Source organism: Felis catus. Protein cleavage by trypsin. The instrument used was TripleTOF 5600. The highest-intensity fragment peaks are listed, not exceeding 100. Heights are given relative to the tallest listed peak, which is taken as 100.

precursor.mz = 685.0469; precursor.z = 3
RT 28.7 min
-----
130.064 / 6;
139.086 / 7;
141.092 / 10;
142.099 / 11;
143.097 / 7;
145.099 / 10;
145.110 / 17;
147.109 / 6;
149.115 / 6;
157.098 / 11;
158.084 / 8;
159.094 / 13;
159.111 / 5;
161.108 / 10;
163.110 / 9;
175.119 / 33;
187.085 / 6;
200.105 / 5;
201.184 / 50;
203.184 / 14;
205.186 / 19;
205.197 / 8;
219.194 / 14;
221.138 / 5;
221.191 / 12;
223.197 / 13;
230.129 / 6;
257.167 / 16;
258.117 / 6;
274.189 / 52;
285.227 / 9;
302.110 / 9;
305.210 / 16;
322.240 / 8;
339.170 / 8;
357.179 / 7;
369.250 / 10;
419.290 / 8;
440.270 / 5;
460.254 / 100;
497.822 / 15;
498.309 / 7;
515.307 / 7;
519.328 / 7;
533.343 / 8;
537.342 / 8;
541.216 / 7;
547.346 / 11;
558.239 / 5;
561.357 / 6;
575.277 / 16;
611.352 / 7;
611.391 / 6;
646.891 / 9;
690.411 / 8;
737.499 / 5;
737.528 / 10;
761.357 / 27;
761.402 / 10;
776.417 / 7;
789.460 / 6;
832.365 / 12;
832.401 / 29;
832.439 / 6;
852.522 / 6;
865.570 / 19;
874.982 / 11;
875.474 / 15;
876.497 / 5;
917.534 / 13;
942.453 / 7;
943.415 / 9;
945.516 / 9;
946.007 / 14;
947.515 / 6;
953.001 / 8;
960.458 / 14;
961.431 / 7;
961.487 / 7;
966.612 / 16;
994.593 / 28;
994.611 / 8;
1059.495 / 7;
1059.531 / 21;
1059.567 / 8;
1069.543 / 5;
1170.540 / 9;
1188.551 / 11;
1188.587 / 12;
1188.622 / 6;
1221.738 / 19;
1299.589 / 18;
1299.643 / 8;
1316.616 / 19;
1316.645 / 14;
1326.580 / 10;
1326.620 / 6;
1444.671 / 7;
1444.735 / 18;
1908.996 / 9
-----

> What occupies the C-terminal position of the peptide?
Arginine, written R.

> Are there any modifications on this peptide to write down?
Yes - an iTRAQ 8-plex tag on the N-terminus and an iTRAQ 8-plex tag on K1.

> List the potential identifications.
1. (+304.21)-K(+304.21)QEVQAWDGEVR - 0.99

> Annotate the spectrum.
460.254 [y4]; 274.189 [y2]; 175.119 [y1]; 832.401 [y7]; 761.357 [y6]; 1059.531 [y9]; 1316.616 [y11]; 865.570 [b2]; 1221.738 [b5]; 1299.589 [y11-NH3]; 575.277 [y5]; 966.612 [a3]; 305.210 [whole tag]; 960.458 [y8]; 159.094 [imm W]; 1188.551 [y10]; 547.346 [b4^2+]; 646.891 [b6^2+]; 943.415 [y8-NH3]; 1170.540 [y10-H2O]; 994.611 [b3]; 942.453 [y8-H2O]; 357.179 [internal-QEV]; 737.499 [b1]

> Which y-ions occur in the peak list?
y1, y2, y4, y5, y6, y7, y8, y9, y10 and y11.